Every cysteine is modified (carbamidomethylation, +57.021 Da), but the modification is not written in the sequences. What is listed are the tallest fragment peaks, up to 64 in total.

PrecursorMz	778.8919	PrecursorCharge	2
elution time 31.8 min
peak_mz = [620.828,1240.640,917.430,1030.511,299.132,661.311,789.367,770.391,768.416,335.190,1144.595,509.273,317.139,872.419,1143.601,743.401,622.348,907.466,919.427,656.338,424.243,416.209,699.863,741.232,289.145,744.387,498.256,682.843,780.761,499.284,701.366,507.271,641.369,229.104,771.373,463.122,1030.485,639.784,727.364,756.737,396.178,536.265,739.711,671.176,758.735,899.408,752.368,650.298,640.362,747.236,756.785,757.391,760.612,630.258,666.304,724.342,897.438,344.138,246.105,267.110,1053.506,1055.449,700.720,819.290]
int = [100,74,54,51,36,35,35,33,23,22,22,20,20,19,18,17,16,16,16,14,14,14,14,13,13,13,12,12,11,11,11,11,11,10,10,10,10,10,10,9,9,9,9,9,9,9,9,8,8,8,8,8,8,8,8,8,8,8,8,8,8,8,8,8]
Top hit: TGSAPILQQYYSTK (99%)
Modified residues: none
Chemical formula: C70H109N17O23
Calculated monoisotopic mass: 1555.7882 Da
Share of listed intensity explained: 62%
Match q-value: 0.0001
Neutral mass: 1555.769 Da
Termini: one end was not made by the enzyme
Order taken from the database: T1-G2, S12-K14
Annotated peaks: 620.828 (y10^2), 1240.640 (y10), 917.430 (y7), 1030.511 (y8), 299.132 (b4-H2O), 661.311 (y5), 789.367 (y6), 770.391 (precursor-NH3^2), 768.416 (b8), 335.190 (y3), 1144.595 (y9 M+1), 509.273 (b6-H2O), 317.139 (b4), 1143.601 (y9), 743.401 (internal PILQQY), 622.348 (b7-H2O), 656.338 (y11^2), 699.863 (y12^2), 498.256 (y4), 771.373 (y6-H2O), 396.178 (b5-H2O), 899.408 (y7-H2O), 640.362 (b7), 246.105 (b3)

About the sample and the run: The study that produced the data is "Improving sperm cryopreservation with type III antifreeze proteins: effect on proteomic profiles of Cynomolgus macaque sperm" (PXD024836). The protease used was trypsin. Source instrument: timsTOF Pro.